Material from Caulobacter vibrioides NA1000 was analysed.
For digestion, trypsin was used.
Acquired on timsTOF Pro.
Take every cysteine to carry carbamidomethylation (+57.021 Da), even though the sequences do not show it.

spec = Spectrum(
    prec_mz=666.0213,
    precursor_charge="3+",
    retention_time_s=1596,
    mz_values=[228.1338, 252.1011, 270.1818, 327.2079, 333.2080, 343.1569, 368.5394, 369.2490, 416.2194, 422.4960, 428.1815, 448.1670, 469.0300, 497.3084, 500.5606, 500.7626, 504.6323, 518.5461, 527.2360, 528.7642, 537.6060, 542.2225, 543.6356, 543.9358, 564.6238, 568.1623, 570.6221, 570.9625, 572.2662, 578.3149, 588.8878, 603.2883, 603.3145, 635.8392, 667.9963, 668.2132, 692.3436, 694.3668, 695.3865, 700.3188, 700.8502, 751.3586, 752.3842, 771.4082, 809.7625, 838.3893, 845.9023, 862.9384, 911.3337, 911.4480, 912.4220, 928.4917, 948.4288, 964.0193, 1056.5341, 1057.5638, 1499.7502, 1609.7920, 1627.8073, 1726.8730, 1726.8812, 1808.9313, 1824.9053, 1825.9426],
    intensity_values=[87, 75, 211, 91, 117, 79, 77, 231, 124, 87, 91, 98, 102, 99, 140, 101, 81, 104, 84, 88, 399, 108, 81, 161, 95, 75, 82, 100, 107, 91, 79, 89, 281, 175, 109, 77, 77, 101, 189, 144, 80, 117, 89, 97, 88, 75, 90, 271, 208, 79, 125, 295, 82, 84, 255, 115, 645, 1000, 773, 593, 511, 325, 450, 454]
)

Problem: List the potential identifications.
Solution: AVVVQTENVGAPHPYTVSK
Conf.: high, 99%

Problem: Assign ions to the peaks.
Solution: y3 (333.2080), y6 (694.3668), y7^2 (416.2194), y8 (928.4917), y10 (1056.5341), y11^2 (578.3149), y14 (1499.7502), y15 (1627.8073), y16 (1726.8730), y17 (1825.9426), b3 (270.1818), b4 (369.2490), b5 (497.3084), y8-NH3 (911.4480), y15-H2O (1609.7920), y17-NH3 (1808.9313), internal-VQ (228.1338)